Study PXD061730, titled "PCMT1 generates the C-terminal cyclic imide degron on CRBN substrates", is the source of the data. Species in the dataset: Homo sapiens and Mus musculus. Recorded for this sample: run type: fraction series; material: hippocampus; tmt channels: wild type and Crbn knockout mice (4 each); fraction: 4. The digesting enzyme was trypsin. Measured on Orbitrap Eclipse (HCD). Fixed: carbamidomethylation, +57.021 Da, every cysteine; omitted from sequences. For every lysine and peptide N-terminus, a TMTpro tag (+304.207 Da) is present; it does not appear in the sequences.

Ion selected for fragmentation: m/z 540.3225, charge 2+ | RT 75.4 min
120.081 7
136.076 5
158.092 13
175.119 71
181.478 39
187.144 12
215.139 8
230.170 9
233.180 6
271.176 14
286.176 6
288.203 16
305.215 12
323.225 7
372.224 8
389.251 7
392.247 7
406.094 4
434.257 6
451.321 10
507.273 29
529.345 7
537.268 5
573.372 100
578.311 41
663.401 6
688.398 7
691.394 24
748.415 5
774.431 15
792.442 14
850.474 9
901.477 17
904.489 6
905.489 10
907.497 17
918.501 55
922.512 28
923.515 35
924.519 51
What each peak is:
* 158.092 = y1-NH3+
* 175.119 = y1+
* 187.144 = int LT-CO
* 215.139 = int LT
* 271.176 = y2-NH3+
* 286.176 = int ALT
* 288.203 = y2+
* 305.215 = whole tag
* 372.224 = y3-NH3+
* 389.251 = y3+
* 392.247 = b1+
* 507.273 = b2+
* 573.372 = y5+
* 578.311 = b3+
* 663.401 = a4+
* 688.398 = y6+
* 691.394 = b4+
* 774.431 = b5-H2O+
* 792.442 = b5+
Best match: SDALTLR, confident
Modifications: only the fixed ones
Molecular formula: C40[13C]7H83N11[15N]2O15
Backbone bonds with an ion: 6 of 6
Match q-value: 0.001